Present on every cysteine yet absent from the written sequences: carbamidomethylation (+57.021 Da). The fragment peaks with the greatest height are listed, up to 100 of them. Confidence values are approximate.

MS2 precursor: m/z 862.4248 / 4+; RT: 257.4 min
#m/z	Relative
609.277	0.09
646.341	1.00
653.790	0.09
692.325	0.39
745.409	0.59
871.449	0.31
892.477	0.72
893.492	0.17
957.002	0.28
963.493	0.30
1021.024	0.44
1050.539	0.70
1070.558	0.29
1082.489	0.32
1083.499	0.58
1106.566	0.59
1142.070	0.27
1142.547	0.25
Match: TTGFDAVAAEGGSAAVEAVGAAHDAGISAFVGEELAK (0.60) or TTGFDAVAAEGGSAAVEAVGAAHNAGISAFVGEELAK via the M+1 peak (0.30)
Another sequence also explains some of the peaks.
Neutral mass: 3445.670 Da
Peak annotations, assuming the first:
y_6	646.341
b_7	692.325
y_7	745.409
y_8	892.477
y_10	1050.539
y_23 2+	1106.566

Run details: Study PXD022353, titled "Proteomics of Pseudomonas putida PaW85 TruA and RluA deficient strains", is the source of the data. The sample was sourced from Pseudomonas putida KT2440. The protein sample was treated with trypsin for digestion. Spectrometer: LTQ Orbitrap XL.